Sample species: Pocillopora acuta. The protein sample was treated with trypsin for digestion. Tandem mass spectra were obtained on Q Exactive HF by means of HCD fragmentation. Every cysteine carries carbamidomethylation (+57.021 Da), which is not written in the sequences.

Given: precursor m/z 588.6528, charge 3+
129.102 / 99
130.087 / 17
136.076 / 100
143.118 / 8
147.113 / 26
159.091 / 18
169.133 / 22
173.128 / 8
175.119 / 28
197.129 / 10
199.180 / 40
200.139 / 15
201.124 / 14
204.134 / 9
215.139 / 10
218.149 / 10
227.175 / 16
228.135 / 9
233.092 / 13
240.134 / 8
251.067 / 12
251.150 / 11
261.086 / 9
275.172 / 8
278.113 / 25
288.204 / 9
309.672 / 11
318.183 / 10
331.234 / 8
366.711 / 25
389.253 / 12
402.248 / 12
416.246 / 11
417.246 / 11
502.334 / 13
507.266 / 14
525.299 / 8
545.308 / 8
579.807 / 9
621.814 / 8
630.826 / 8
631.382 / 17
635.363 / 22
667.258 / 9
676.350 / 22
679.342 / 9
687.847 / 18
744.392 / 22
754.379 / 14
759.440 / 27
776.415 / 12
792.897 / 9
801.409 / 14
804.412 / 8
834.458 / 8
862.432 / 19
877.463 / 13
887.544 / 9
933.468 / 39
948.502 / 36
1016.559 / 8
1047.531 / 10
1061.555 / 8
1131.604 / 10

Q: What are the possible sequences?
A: KIHGAQPVAWSEELAK
How sure: firm

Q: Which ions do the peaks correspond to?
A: 147.113 = y(1) +K, 218.149 = y(2) +A, 331.234 = y(3) +L, 676.350 = y(6) +SEE, 862.432 = y(7) +W, 933.468 = y(8) +A, 635.363 = b(6), 318.183 = b(6)++, 366.711 = b(7)++ +P, 416.246 = b(8)++ +V, 129.102 = y(1)-H2O, 130.087 = y(1)-NH3, 200.139 = y(2)-H2O, 201.124 = y(2)-NH3, 309.672 = b(6)-NH3++, 579.807 = b(11)-NH3++, 159.091 = imm(W)
Looks chimeric with: YNLNEDEKQELTLR [z=3] - 175.119 = y(1), 278.113 = b(2), 288.204 = y(2), 389.253 = y(3), 502.334 = y(4), 759.440 = y(6), 1131.604 = y(9)